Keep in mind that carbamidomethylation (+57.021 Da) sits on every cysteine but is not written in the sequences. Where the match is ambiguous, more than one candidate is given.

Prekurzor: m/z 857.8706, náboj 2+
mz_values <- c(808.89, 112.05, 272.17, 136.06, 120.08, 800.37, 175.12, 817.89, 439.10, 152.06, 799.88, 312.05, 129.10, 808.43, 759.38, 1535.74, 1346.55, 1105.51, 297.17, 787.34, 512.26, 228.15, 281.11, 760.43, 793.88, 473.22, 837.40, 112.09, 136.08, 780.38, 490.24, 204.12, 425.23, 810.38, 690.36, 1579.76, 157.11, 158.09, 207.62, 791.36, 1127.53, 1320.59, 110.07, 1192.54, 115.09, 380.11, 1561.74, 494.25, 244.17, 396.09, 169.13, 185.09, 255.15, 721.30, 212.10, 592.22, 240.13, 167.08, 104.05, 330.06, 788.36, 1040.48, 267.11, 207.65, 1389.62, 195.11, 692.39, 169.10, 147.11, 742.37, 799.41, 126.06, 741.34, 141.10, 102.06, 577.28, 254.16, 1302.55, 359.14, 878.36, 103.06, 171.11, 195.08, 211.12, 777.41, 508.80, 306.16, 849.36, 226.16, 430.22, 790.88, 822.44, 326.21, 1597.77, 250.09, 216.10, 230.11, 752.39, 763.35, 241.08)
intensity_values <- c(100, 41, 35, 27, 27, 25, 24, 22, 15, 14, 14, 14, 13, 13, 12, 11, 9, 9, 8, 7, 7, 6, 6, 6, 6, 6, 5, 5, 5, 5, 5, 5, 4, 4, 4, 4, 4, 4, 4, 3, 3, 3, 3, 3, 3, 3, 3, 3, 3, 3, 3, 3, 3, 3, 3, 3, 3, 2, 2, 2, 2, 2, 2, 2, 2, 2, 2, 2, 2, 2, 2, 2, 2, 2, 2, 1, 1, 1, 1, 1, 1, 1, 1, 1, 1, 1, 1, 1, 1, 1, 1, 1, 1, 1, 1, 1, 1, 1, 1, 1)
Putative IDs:
#1 RAS[+79.9663]QSPGNPYSPSMR (confident, 99%)
Calculated monoisotopic mass: 1713.7294 Da
Precursor error: -1.6 ppm
From protein: Meiotically up-regulated 72 protein (NCU09079, V5IPY0)
Protein positions: 638-652
Observed mass: 1713.727 Da
Order not fixed by the main ion series: R1-A2, P6-N8, P9-Y10, P12-S13
Ion assignments:
mz,ion
175.12,y1
306.16,y2
490.24,y4
577.28,y5
837.40,y7
1105.51,y10
1192.54,y11
1320.59,y12
228.15,b2
878.36,b8
157.11,y1-H2O
158.09,y1-NH3
473.22,y4-NH3
1389.62,y13-H3PO4
211.12,b2-NH3
297.17,b3-H3PO4
425.23,b4-H3PO4
512.26,b5-H3PO4
592.22,b5-H2O
780.38,b8-H3PO4
1040.48,b10-H3PO4
1127.53,b11-H3PO4
808.89,parent-H3PO4^2+
849.36,parent-NH3^2+
104.05,imm M
112.09,imm R-NH3
136.08,imm Y

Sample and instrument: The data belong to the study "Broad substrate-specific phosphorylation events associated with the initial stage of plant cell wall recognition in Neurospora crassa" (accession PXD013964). The origin of the sample is Neurospora crassa. Digested with trypsin. The instrument in this experiment was Q Exactive.